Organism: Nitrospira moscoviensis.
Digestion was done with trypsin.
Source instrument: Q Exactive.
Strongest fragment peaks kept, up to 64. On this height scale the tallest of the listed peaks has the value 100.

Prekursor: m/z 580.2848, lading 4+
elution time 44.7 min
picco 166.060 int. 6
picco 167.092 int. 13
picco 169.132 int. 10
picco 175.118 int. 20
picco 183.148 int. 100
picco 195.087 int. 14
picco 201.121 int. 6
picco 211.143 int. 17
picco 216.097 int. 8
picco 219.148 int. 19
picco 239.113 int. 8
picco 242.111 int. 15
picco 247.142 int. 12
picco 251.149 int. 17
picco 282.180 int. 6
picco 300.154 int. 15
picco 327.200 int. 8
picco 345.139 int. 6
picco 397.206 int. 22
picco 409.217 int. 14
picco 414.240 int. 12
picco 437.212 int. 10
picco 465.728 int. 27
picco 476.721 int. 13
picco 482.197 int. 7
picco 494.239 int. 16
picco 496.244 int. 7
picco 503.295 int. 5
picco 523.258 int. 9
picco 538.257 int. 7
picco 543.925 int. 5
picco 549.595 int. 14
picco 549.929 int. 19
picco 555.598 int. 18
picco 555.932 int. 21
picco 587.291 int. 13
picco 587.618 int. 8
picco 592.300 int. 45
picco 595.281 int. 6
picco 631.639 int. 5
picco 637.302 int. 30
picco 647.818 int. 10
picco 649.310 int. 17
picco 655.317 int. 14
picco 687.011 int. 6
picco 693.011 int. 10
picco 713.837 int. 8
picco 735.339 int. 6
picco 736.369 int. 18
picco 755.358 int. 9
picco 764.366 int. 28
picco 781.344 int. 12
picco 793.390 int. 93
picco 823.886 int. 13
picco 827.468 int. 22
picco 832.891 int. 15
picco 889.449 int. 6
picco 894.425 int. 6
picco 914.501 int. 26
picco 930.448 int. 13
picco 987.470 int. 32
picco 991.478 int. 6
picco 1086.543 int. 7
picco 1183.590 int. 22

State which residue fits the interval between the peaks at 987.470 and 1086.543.
Taking the difference yields 99.073, in agreement with valine (V), residue mass 99.068.

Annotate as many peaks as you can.
175.12 y1 +R | 409.22 y3 +SF | 523.26 y4 +N | 637.30 y5 +N | 736.37 y6 +V | 793.39 y7 +G | 930.45 y8 +H | 465.73 y8 2+ | 987.47 y9 +G | 494.24 y9 2+ | 1086.54 y10 +V | 1183.59 y11 +P | 592.30 y11 2+ | 713.84 y13 2+ +NE | 764.37 y14 2+ +T | 832.89 y15 2+ +H | 555.60 y15 3+ | 631.64 y17 3+ +DI | 655.32 y18 3+ +A | 693.01 y19 3+ +I | 242.11 b3 +SGP | 647.82 y12-H2O 2+ | 755.36 y14-H2O 2+ | 823.89 y15-H2O 2+ | 167.09 internal GH-CO | 183.15 internal PI-CO | 195.09 internal GH | 211.14 internal PI | 216.10 internal TN | 239.11 internal HT | 251.15 internal IH | 282.18 internal PIA | 300.15 internal IAD | 345.14 internal TNE | 397.21 internal PIAD | 437.21 internal ADIH | 482.20 internal HTNE | 555.93 y15 3+ 13C

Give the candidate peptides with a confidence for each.
SGPIADIHTNEPVGHGVNNSFR (firm)

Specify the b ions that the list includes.
b3.